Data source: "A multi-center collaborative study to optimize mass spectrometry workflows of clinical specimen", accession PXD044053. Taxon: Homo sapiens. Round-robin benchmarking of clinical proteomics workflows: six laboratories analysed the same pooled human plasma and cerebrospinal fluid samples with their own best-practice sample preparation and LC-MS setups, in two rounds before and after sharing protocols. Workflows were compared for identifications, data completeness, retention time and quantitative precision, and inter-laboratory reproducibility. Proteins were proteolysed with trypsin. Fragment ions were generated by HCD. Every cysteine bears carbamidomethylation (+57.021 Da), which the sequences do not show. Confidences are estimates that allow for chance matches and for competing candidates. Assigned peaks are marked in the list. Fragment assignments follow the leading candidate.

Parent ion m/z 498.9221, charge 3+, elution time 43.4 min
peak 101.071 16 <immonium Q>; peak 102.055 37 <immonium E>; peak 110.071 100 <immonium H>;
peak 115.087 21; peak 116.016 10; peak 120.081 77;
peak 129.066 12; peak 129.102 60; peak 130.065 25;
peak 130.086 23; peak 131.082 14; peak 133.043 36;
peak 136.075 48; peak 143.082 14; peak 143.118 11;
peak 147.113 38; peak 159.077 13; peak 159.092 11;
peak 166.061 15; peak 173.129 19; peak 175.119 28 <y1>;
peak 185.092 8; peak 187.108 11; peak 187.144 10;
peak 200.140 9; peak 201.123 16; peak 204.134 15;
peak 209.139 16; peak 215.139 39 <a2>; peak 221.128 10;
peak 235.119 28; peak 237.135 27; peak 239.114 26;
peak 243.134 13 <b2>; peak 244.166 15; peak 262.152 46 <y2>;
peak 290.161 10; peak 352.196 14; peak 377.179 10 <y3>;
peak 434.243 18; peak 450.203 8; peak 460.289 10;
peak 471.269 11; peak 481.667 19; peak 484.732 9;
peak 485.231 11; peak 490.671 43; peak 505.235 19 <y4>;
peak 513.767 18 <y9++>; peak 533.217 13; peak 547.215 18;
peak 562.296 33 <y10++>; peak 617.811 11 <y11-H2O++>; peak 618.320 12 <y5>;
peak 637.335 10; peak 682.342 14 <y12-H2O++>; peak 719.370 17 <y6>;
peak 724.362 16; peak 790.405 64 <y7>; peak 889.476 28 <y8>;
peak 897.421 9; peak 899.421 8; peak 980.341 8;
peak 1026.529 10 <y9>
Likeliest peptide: LEEPHVATLQDSR
Confidence: confident
Lower-ranked matches: nothing close
Modifications: none | Molecular formula: C63H103N19O23 | Error: -2.0 ppm | Explained intensity: 37% | Bond coverage: 11 of 12 | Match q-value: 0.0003 | Taxon: Homo sapiens | Residues whose order the peaks leave open: L1-E2